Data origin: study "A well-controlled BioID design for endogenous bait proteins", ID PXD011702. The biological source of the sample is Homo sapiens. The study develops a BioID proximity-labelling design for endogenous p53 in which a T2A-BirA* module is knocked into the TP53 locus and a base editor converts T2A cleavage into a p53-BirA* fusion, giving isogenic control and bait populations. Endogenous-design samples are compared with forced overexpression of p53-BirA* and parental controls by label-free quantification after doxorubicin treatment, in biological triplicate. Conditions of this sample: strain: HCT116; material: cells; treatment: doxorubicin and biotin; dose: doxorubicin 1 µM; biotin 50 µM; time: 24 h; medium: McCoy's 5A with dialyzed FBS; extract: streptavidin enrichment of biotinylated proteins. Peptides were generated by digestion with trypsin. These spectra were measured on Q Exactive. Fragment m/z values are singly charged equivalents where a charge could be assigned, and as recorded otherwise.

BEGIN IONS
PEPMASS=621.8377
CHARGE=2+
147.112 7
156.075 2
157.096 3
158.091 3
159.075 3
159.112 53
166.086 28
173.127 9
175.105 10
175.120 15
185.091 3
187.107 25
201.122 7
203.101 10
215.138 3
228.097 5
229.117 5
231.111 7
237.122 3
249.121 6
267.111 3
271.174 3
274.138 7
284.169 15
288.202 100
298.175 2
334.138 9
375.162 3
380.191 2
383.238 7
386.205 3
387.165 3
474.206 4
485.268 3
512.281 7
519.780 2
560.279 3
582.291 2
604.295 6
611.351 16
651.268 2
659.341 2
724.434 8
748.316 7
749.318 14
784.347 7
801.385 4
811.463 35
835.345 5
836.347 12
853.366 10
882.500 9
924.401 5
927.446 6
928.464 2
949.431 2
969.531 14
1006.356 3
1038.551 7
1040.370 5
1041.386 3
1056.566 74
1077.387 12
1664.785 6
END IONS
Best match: SVSSASLVEVHK (confidence 99%)
PTMs: none
Chemical formula: C53H91N15O19
Error: -0.6 ppm
Intensity explained: 47%
Bonds covered: 10 of 11
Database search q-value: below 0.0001
Protein's organism: Homo sapiens
Precursor neutral mass: 1241.661 Da
Termini: one end was not made by the enzyme
Annotation: y10 at 1056.566 | a2 at 159.112 | y7 at 811.463 | b2 at 187.107 | y5 at 611.351 | y2 at 284.169 | y9 at 969.531 | int(SL-CO) at 173.127 | y8 at 882.500 | y6 at 724.434 | y3 at 383.238 | y1 at 147.112 | y4 at 512.281 | y10-H2O at 1038.551 | int(SL) at 201.122 | b3 at 274.138 | int(VE) at 229.117 | y9^2 at 485.268 | int(SA) at 159.075 | y10-H2O^2 at 519.780